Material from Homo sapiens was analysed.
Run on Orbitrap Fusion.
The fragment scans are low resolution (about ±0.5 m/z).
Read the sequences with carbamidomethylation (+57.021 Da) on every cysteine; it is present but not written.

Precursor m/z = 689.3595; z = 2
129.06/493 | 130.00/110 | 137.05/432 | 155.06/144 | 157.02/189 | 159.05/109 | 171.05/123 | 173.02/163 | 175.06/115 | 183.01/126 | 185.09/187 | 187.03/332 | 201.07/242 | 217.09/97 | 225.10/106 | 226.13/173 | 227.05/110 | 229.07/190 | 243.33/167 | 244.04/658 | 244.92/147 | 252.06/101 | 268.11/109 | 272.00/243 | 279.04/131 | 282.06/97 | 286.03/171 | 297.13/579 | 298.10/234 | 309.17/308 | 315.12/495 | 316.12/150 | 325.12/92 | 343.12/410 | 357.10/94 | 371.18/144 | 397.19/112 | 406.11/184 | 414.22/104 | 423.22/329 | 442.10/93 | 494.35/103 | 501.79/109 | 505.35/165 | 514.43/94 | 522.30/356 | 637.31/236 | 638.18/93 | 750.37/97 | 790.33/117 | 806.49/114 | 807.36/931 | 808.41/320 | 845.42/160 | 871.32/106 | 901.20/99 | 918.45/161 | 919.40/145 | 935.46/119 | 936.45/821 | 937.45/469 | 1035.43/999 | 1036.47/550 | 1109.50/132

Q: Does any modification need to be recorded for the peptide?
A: Yes. The peptide carries the following: a heavy SILAC label on K14.

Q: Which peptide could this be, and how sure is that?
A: ADGVVEGIDVNGPK[Label:13C(6)15N(2)], 0.99

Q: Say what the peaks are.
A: y1-H2O 137.05; y1 155.06; a2 159.05; b2 187.03; b3-H2O 226.13; b3 244.04; y2 252.06; y3 309.17; a4 315.12; b4-H2O 325.12; b4 343.12; a5 414.22; y4 423.22; b5 442.10; y5 522.30; y6 637.31; y6 13C 638.18; y7 750.37; y8 807.36; y8 13C 808.41; y9-H2O 918.45; y9 936.45; y9 13C 937.45; y10 1035.43; y10 13C 1036.47; b12-NH3 1109.50

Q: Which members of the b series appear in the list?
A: b2, b3, b4 and b5.

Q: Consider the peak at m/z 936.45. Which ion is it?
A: You are looking at y9 at m/z 936.45, which corresponds to the last 9 residues (EGIDVNGPK), charge 1+.

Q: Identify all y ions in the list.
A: y1, y2, y3, y4, y5, y6, y7, y8, y9 and y10.